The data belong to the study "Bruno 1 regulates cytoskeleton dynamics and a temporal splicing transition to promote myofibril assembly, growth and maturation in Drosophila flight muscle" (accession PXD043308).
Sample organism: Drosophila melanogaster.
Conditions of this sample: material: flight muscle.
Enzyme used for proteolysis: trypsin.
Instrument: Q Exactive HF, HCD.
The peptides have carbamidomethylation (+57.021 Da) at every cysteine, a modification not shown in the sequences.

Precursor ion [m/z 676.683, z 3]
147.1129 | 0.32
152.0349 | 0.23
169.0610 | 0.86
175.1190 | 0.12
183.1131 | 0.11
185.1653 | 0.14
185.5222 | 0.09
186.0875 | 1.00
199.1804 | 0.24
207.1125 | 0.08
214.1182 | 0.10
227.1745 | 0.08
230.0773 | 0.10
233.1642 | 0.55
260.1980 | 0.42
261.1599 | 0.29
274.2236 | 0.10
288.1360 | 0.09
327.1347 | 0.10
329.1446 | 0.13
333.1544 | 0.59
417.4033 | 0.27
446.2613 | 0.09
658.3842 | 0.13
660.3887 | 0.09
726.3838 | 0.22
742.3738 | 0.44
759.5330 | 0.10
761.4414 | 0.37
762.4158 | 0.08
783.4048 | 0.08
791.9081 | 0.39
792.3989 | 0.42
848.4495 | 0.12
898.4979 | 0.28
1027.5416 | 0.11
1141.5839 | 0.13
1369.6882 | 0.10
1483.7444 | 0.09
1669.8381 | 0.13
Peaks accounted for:
147.1129	y1
169.0610	b2-NH3
186.0875	b2
214.1182	internal VN
230.0773	internal ND
233.1642	internal FI-CO
260.1980	y2
261.1599	internal FI
329.1446	internal VND
333.1544	b3
446.2613	y4
660.3887	y6
742.3738	y13 2+
761.4414	y7
848.4495	y15 2+
898.4979	y8
1027.5416	y9
1141.5839	y10
1369.6882	y12
1483.7444	y13
Peptide: GQFIVNDLNEHTTLGELK (confident, 99%)
Modified residues: none
Share of listed intensity explained: 66%
Bond coverage: 12 of 17
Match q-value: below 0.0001
Taxon: Drosophila melanogaster
Observed mass: 2027.027 Da